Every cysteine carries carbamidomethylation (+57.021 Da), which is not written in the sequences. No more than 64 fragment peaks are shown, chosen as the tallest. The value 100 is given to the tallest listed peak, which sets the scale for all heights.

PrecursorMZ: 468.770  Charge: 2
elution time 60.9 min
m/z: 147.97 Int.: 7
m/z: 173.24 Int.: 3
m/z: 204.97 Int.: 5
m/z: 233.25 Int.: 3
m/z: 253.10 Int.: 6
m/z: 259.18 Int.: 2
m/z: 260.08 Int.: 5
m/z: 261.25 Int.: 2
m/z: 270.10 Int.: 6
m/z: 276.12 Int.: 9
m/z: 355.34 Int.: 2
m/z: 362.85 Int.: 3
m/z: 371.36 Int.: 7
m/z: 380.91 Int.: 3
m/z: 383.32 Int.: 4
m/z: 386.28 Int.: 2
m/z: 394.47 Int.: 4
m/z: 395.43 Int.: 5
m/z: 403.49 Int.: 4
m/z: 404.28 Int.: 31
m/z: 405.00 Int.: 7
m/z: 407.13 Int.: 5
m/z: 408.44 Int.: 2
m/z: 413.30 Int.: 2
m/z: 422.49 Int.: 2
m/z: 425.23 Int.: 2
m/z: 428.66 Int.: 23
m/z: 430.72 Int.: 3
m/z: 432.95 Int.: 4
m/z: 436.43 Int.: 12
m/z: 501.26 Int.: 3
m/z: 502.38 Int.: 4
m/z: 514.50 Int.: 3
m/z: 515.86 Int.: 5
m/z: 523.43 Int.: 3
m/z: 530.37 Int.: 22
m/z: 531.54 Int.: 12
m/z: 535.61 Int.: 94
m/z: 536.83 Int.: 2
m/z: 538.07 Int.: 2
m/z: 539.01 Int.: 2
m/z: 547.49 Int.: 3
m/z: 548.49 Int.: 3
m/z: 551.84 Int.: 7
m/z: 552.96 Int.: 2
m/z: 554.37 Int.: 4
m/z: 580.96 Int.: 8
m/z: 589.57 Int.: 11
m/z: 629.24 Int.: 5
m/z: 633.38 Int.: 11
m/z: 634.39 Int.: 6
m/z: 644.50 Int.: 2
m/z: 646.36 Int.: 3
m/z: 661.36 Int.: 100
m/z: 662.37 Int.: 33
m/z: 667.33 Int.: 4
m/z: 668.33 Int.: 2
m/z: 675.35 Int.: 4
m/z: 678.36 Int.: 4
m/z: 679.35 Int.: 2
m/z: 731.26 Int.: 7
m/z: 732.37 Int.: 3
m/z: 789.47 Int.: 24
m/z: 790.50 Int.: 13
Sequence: IRLFMKE
Confidence in the match: very strong
Theoretical neutral mass: 935.5263 Da; Intensity explained: 42%; Backbone bonds with an ion: 5 of 6; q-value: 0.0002; Protein match: Heat shock protein 90 homolog (swo1, P41887); Organism: Schizosaccharomyces pombe
Interpreted peaks:
661.36 b5
662.37 b5 isotope
789.47 b6
530.37 b4
790.50 b6 isotope
633.38 a5
276.12 y2
147.97 y1
253.10 b2-17
270.10 b2
407.13 y3
383.32 b3
667.33 y5
355.34 a3

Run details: Source organism: Schizosaccharomyces pombe OY26. Cells lysed in RIPA with protease inhibitors, short in-gel run on 4-12% Bis-Tris gel, reduction/alkylation, in-gel digestion (AspN or GluC, 16 h), C18 StageTip desalting; nanoLC C18 110 min gradient, Orbitrap Elite, top-20 CID in ion trap. Recorded for this sample: strain: oy26; material: whole cell lysate; extract: in-gel digest with GluC. The protein sample was treated with Glu-C for digestion. Spectra were recorded on LTQ Orbitrap Elite using CID fragmentation. Fragment masses are of low resolution, good to about 0.5 m/z.